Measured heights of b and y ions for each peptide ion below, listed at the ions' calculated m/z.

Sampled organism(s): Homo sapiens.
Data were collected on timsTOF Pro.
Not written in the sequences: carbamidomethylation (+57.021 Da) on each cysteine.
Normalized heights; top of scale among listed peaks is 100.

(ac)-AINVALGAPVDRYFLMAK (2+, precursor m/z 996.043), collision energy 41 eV
• (440.250 100%) b4
• (948.551 70%) b10
• (462.274 66%) y4
• (511.287 59%) b5
• (772.406 53%) y6
• (624.372 31%) b6

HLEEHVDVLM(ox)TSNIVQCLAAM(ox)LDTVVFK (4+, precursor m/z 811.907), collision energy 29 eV
• (294.181 100%) y2
• (817.896 90%) b14^2
• (520.278 76%) y9^2
• (821.477 76%) y7
• (931.459 64%) b16^2
• (1110.586 60%) y10
• (492.318 57%) y4
• (708.393 56%) y6
• (1039.549 46%) y9
• (867.430 19%) b15^2

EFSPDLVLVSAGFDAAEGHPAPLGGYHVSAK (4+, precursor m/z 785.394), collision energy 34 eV
• (689.314 100%) b6
• (788.383 89%) b7
• (818.416 82%) y8
• (364.150 75%) b3
• (218.150 73%) y2
• (695.865 70%) y14^2
• (888.937 68%) y18^2
• (962.471 63%) y19^2
• (1028.552 63%) y10
• (831.423 61%) y17^2
• (990.982 57%) y20^2
• (305.182 56%) y3
• (795.905 56%) y16^2
• (409.711 54%) y8^2
• (760.386 51%) y15^2
• (1119.551 50%) y23^2
• (1070.016 49%) y22^2
• (667.354 46%) y13^2
• (901.467 45%) b8
• (576.230 42%) b5
• (1026.500 41%) y21^2
• (598.825 30%) y12^2
• (761.394 28%) y7
• (1196.642 26%) y12
• (1099.589 25%) y11
• (541.309 18%) y5
• (704.373 13%) y6
• (1087.567 5%) b10